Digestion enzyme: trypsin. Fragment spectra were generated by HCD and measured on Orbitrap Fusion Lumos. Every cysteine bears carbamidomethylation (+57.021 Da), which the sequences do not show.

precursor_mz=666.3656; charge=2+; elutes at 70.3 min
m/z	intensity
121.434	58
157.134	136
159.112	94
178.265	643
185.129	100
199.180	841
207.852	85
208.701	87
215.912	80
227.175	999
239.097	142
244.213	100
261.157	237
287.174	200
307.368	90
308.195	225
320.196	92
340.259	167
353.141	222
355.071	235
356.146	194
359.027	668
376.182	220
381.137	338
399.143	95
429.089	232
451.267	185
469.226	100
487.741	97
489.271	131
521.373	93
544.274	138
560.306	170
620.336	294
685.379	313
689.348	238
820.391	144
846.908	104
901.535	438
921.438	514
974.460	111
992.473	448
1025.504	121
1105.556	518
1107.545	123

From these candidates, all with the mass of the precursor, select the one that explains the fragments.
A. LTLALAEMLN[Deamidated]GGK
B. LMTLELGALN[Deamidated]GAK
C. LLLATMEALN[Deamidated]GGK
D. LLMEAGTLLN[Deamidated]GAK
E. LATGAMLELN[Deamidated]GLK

LLLATMEALN[Deamidated]GGK, listed as C. Match counts for b and y ions: 4 for A, 0 for B, 11 for C, 2 for D and 1 for E.

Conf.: 99%
Matched peaks: 227.175 b2 | 199.180 a2 | 1105.556 y11 | 921.438 y9 | 992.473 y10 | 689.348 y7 | 261.157 y3 | 376.182 y4 | 560.306 y6 | 340.259 b3 | 820.391 y8 | 544.274 y11-H2O 2+ | 157.134 int LA-CO | 489.271 y5 | 974.460 y10-H2O | 185.129 int LA | 487.741 y10-H2O 2+